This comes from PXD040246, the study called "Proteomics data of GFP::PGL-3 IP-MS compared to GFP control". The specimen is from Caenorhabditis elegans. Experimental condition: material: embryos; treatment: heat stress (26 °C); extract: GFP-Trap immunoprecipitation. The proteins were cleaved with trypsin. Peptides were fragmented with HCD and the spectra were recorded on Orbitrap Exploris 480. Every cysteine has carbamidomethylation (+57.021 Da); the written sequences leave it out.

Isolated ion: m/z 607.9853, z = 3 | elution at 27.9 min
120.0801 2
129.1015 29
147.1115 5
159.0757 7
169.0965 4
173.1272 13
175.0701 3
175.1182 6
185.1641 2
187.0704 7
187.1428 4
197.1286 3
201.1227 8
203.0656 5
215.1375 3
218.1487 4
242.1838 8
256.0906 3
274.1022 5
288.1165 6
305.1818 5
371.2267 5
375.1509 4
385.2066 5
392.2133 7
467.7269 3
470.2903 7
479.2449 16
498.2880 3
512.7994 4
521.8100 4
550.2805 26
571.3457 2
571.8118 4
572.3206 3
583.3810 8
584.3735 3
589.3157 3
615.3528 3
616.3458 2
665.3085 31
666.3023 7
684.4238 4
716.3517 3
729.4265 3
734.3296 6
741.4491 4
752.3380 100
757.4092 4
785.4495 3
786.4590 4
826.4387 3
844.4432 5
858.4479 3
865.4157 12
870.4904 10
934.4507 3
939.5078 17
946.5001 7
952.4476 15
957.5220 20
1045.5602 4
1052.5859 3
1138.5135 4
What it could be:
  LKEVITGESLSDASSSAK (99%)
Chemical formula: C76H132N20O31 | Theoretical neutral mass: 1820.9367 Da | Cleavages seen: 16 of 17 | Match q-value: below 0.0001 | Protein: E3 ubiquitin-protein ligase hecd-1 (hecd-1, V6CLA2) | Taxon: Caenorhabditis elegans | Observed mass: 1820.934 Da
What each peak is:
120.0801 2 ?
129.1015 29 y1-H2O
147.1115 5 y1
159.0757 7 int TG
169.0965 4 ?
173.1272 13 ?
175.0701 3 int SS
175.1182 6 ?
185.1641 2 ?
187.0704 7 int GE
187.1428 4 int IT-CO
197.1286 3 int IT-H2O
201.1227 8 y2-NH3
203.0656 5 int SD
215.1375 3 int IT
218.1487 4 y2
242.1838 8 b2
256.0906 3 int GES-H2O
274.1022 5 int GES
288.1165 6 int TGE
305.1818 5 y3
371.2267 5 b3
375.1509 4 int TGES
385.2066 5 ?
392.2133 7 y4
467.7269 3 y10-H2O(2+)
470.2903 7 b4
479.2449 16 y5
498.2880 3 ?
512.7994 4 ?
521.8100 4 ?
550.2805 26 y6
571.3457 2 ?
571.8118 4 ?
572.3206 3 ?
583.3810 8 b5
584.3735 3 ?
589.3157 3 ?
615.3528 3 ?
616.3458 2 ?
665.3085 31 y7
666.3023 7 ?
684.4238 4 b6
716.3517 3 ?
729.4265 3 ?
734.3296 6 y8-H2O
741.4491 4 b7
752.3380 100 y8
757.4092 4 ?
785.4495 3 ?
786.4590 4 ?
826.4387 3 ?
844.4432 5 ?
858.4479 3 ?
865.4157 12 y9
870.4904 10 b8
934.4507 3 y10-H2O
939.5078 17 b9-H2O
946.5001 7 ?
952.4476 15 y10
957.5220 20 b9
1045.5602 4 ?
1052.5859 3 b10-H2O
1138.5135 4 y12